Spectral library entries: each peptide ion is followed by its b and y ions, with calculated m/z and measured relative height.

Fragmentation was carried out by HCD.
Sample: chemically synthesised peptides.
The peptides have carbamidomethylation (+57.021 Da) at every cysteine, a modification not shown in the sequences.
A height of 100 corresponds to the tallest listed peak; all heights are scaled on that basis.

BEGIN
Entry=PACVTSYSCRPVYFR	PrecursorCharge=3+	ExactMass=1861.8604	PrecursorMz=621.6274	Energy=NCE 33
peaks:
(847.893,100.0) (y13++);
(883.411,80.6) (y14++);
(718.343,70.8) (y11++);
(767.877,45.9) (y12++);
(169.097,26.9) (b2);
(329.128,25.9) (b3);
(667.819,19.2) (y10++);
(681.372,11.4) (y5);
(175.119,10.8) (y1);
(624.303,6.3) (y9++);
(542.771,3.3) (y8++);
(428.196,3.3) (b4);
(485.251,2.1) (y3);
(322.187,1.5) (y2);
(499.255,1.3) (y7++);
(419.240,0.7) (y6++);
(529.244,0.6) (b5);
(341.190,0.5) (y5++);
(1279.556,0.4) (b11);
(689.816,0.4) (b12++);
(584.319,0.4) (y4);
(1084.536,0.4) (y8);
(591.755,0.3) (b10++);
(1378.624,0.2) (b12);
(1334.631,0.2) (y10)
END

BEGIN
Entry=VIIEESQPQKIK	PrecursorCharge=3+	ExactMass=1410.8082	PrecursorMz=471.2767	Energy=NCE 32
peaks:
(613.403,100.0) (y5);
(600.335,87.1) (y10++);
(147.113,67.4) (y1);
(543.793,52.6) (y9++);
(213.160,48.9) (b2);
(957.536,41.1) (y8);
(828.494,29.2) (y7);
(1086.579,28.4) (y9);
(479.272,27.9) (y8++);
(656.877,22.5) (y11++);
(388.292,19.1) (y3);
(260.197,13.2) (y2);
(307.205,10.8) (y5++);
(414.751,9.4) (y7++)
END

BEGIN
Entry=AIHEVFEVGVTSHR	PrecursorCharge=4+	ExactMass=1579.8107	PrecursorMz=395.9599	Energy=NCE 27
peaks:
(500.258,100.0) (y4);
(656.347,56.0) (y6);
(328.677,48.8) (y6++);
(550.298,48.8) (b5);
(451.230,40.4) (b4);
(399.210,30.5) (y3);
(378.212,28.3) (y7++);
(250.632,17.7) (y4++);
(697.367,17.7) (b6);
(826.409,15.7) (b7);
(322.187,13.6) (b3);
(175.119,12.5) (y1);
(599.326,10.8) (y5);
(312.178,9.6) (y2);
(300.167,9.1) (y5++);
(755.416,6.9) (y7);
(442.733,6.7) (y8++);
(413.708,2.7) (b7++);
(252.477,2.5) (y7+++);
(516.267,2.1) (y9++);
(344.514,2.0) (y9+++);
(200.109,1.5) (y3++);
(156.593,1.3) (y2++);
(349.187,1.2) (b6++);
(466.237,1.0) (y12+++);
(226.119,0.9) (b4++);
(884.458,0.7) (y8);
(185.128,0.6) (b2);
(275.653,0.6) (b5++);
(982.499,0.6) (b9)
END

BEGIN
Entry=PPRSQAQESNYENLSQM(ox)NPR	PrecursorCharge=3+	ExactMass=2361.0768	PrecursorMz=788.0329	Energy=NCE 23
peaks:
(748.341,100.0) (y6);
(694.315,79.6) (b12++);
(807.879,78.1) (b14++);
(751.337,66.9) (b13++);
(629.794,48.5) (b11++);
(975.468,38.8) (y8);
(548.263,33.3) (b10++);
(272.172,30.6) (y2);
(661.309,26.1) (y5);
(1104.510,25.5) (y9);
(861.425,23.7) (y7);
(799.349,22.7) (y13++);
(386.215,21.7) (y3);
(447.725,20.1) (b8++);
(533.250,18.9) (y4);
(851.395,17.7) (b15++);
(1045.964,14.5) (b18++);
(491.241,11.9) (b9++);
(894.443,11.7) (b8);
(915.424,11.3) (b16++);
(488.237,10.7) (y8++);
(634.290,10.1) (y10++);
(734.828,10.0) (y12++);
(1095.518,9.8) (b10);
(988.942,9.4) (b17++);
(765.400,8.3) (b7);
(383.204,7.6) (b7++);
(552.759,7.4) (y9++);
(431.216,7.2) (y7++);
(1267.574,6.9) (y10);
(374.674,6.3) (y6++);
(1387.624,6.3) (b12);
(637.342,4.9) (b6);
(331.158,4.7) (y5++);
(981.475,4.6) (b9);
(1258.581,4.2) (b11);
(351.214,4.1) (b3);
(1133.019,3.5) (y19++);
(1468.649,3.5) (y12);
(566.305,3.3) (b5);
(691.312,3.1) (y11++);
(175.119,3.0) (y1);
(1381.616,3.0) (y11);
(1501.667,2.5) (b13);
(863.378,2.3) (y14++);
(1614.751,2.3) (b14)
END

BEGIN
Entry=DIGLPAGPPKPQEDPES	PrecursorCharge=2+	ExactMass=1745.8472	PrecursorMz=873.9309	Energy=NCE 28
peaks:
(286.140,100.0) (b3);
(674.823,76.7) (y13++);
(332.145,42.2) (y3);
(1348.638,33.7) (y13);
(399.224,18.9) (b4);
(229.118,17.5) (b2);
(1123.527,16.8) (y10);
(1180.548,13.1) (y11);
(801.326,10.2) (y7);
(447.172,5.4) (y4);
(624.335,5.3) (b7);
(1415.717,4.9) (b14);
(1251.585,3.8) (y12);
(562.267,3.7) (y10++);
(590.778,3.5) (y11++);
(731.365,3.5) (y14++);
(567.314,3.2) (b6);
(1026.474,2.9) (y9);
(759.875,2.0) (y15++);
(496.277,1.8) (b5);
(1300.690,1.5) (b13);
(821.410,1.2) (b16++);
(929.421,1.1) (y8);
(1171.647,1.1) (b12);
(576.215,0.9) (y5);
(946.536,0.9) (b10);
(235.092,0.9) (y2);
(626.296,0.8) (y12++);
(721.388,0.7) (b8);
(756.888,0.5) (b15++);
(708.362,0.4) (b14++);
(704.273,0.3) (y6);
(1518.743,0.3) (y15);
(106.050,0.2) (y1)
END

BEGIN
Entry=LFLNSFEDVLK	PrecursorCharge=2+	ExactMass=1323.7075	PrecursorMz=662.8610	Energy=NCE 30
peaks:
(261.160,100.0) (b2);
(1064.562,51.1) (y9);
(951.478,45.6) (y8);
(837.435,24.9) (y7);
(750.403,14.4) (y6);
(147.113,14.0) (y1);
(374.244,10.7) (b3);
(603.335,10.1) (y5);
(260.197,9.9) (y2);
(606.319,6.9) (y10++);
(1211.631,6.3) (y10);
(359.265,5.8) (y3);
(474.292,5.6) (y4);
(532.785,4.1) (y9++);
(488.287,2.7) (b4);
(575.319,2.7) (b5);
(722.387,2.4) (b6);
(419.221,1.5) (y7++)
END

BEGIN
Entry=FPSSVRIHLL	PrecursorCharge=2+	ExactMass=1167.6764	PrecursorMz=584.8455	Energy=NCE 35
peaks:
(924.562,100.0) (y8);
(511.311,67.3) (y9++);
(1021.615,29.2) (y9);
(837.531,23.2) (y7);
(462.756,17.2) (b8++);
(245.186,16.0) (y2);
(245.128,11.2) (b2);
(519.298,9.3) (b9++);
(750.498,8.4) (y6);
(674.362,6.4) (b6);
(382.245,5.9) (y3);
(651.430,5.8) (y5);
(787.446,5.5) (b7);
(132.102,5.3) (y1);
(332.160,2.0) (b3)
END

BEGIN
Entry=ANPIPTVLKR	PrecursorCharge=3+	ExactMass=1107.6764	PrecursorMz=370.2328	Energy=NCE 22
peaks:
(357.237,100.0) (y6++);
(713.467,69.5) (y6);
(462.305,53.7) (y8++);
(186.087,33.7) (b2);
(413.779,8.0) (y7++);
(616.414,2.8) (y5);
(416.298,2.4) (y3);
(515.366,2.0) (y4);
(175.119,1.9) (y1);
(519.327,1.5) (y9++);
(303.214,1.0) (y2);
(308.711,0.7) (y5++);
(826.551,0.7) (y7);
(208.653,0.5) (y3++);
(283.140,0.3) (b3);
(396.224,0.3) (b4);
(258.187,0.3) (y4++)
END

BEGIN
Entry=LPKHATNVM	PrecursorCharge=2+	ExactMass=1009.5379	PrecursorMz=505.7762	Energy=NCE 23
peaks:
(431.251,100.0) (b8++);
(449.234,25.0) (y8++);
(861.494,8.8) (b8);
(762.426,8.6) (b7);
(381.716,8.0) (b7++);
(150.058,7.8) (y1);
(249.127,6.9) (y2);
(897.461,6.5) (y8);
(800.408,5.4) (y7);
(648.383,3.7) (b6);
(211.144,3.5) (b2);
(672.313,3.3) (y6);
(547.335,3.0) (b5);
(400.708,2.3) (y7++);
(339.239,2.2) (b3);
(464.217,1.8) (y4)
END

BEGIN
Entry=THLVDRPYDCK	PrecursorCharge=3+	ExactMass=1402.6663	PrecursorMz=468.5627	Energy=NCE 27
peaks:
(583.287,100.0) (y9++);
(239.114,45.1) (b2);
(307.143,44.8) (y2);
(549.272,33.0) (b9++);
(526.745,24.3) (y8++);
(352.198,11.4) (b3);
(419.697,5.7) (y6++);
(682.286,4.5) (y5);
(651.817,4.0) (y10++);
(477.211,3.7) (y7++);
(361.701,3.1) (b6++);
(147.113,3.1) (y1);
(629.288,2.7) (b10++);
(953.415,2.6) (y7);
(422.170,1.4) (y3);
(566.293,1.3) (b5);
(341.647,1.1) (y5++);
(451.266,0.9) (b4);
(1052.483,0.8) (y8);
(491.759,0.8) (b8++);
(838.388,0.4) (y6);
(585.234,0.4) (y4);
(722.394,0.3) (b6)
END

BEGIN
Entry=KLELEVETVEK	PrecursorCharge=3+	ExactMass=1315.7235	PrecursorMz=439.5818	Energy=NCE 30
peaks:
(613.356,100.0) (b5);
(476.271,91.3) (y4);
(605.314,82.7) (y5);
(484.313,69.5) (b4);
(147.113,59.6) (y1);
(276.155,57.2) (y2);
(704.383,40.0) (y6);
(371.229,31.4) (b3);
(375.224,28.4) (y3);
(712.424,28.3) (b6);
(242.186,6.1) (b2);
(238.639,4.0) (y4++);
(352.695,4.0) (y6++)
END